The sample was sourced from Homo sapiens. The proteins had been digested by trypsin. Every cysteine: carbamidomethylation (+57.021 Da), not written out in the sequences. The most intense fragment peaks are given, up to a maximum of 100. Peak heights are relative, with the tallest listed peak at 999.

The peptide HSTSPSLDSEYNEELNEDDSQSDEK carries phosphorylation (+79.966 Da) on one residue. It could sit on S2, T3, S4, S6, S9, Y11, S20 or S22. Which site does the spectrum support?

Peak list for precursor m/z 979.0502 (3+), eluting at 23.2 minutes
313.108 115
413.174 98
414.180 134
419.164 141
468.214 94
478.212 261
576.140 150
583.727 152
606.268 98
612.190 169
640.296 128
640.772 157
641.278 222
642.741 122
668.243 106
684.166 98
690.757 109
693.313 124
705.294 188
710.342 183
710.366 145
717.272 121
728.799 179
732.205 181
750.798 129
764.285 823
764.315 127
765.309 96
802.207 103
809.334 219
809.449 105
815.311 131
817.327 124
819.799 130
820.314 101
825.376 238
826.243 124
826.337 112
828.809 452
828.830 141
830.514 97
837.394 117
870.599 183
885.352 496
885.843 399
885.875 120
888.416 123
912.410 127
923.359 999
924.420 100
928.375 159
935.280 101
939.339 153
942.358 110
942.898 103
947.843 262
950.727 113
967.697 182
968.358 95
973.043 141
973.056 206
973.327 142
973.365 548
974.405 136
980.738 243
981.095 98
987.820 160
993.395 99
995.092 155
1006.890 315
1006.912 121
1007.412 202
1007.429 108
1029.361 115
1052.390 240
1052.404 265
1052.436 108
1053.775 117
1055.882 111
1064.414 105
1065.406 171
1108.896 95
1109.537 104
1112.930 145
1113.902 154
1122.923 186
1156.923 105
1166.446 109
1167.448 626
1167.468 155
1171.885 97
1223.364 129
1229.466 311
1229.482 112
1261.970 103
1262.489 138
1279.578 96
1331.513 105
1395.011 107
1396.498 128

The residue carrying it is Y11: HSTSPSLDSEY(+79.97)NEELNEDDSQSDEK. Looking at b9 at 912.410 and y15++ at 947.843, the match is with Y11, not with S9. ion(s): b7 at 710.342, b8 at 825.376 and y15++ at 947.843 | fits: Y11 | does not fit: S6. The fragment evidence, b7 at 710.342, b8 at 825.376 and y15++ at 947.843, agrees with Y11 but not with S4.

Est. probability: 0.99
Interpreted peaks: 923.359 y8; 764.285 b13++; 973.365 p-NH3+++; 885.352 b15++; 828.809 b14++; 1006.890 b17++; 1229.466 b21++; 1052.404 y9; 947.843 y15++; 478.212 y4; 825.376 b8; 710.342 b7; 939.339 y15-NH3++; 583.727 y10++; 1112.930 b19-H2O++; 973.043 p-H2O+++; 1262.489 y11-NH3; 819.799 b14-H2O++; 912.410 b9; 693.313 y6; 817.327 y14-H2O++; 642.741 b11++; 826.337 y14++; 1055.882 y17++; 942.358 b16++; 690.757 b12-H2O++; 1166.446 y10; 1395.011 b24++; 1064.414 b18++; 1156.923 b20-NH3++; 1261.970 y21++; 413.174 b4; 606.268 y5